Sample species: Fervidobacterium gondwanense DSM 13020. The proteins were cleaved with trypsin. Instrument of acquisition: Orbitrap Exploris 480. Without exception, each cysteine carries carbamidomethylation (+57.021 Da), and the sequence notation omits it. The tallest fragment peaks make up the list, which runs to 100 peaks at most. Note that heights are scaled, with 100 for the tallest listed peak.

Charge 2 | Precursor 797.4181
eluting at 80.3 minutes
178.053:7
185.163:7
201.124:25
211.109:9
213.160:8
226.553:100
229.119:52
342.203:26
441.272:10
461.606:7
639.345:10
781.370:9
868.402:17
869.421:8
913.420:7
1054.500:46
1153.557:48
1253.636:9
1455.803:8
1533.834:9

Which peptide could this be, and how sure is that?
EVLVVWNDTYISR 99%

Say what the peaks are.
internal VL-CO	185.163
a2	201.124
b2-H2O	211.109
internal VL	213.160
b2	229.119
b3	342.203
b4	441.272
y5	639.345
y7	868.402
y8	1054.500
y9	1153.557

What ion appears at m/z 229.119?
m/z 229.119 represents b2, namely the first 2 residues (EV), charge 1+.

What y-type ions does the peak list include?
y5, y7, y8 and y9.

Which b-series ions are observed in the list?
b2, b3 and b4.

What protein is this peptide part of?
Aminopeptidase (SAMN02745226_01579, A0A1M7T615), residues 52 to 64.